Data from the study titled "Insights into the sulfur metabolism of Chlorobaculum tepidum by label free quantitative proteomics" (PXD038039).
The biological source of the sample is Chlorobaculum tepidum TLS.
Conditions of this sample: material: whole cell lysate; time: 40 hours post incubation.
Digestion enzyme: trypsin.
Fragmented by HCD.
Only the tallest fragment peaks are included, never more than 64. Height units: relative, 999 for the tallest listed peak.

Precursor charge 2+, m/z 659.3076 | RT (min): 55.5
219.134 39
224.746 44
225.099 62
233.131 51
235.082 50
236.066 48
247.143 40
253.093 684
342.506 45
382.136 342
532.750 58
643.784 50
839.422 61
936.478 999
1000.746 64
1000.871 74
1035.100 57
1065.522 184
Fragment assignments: y7+ 839.422; y8+ 936.478; y9+ 1065.522; b2+ 253.093; b3+ 382.136; b2-H2O+ 235.082; a2+ 225.099
ID: DHEPYTESAIR (strong, 90%)
Mods: none | Mass error: +0.7 ppm | Intensity explained: 81% | Protein match: Tetraacyldisaccharide 4'-kinase (lpxK, Q8KBV6) | Location: 276-286 | Protein's organism: Chlorobaculum tepidum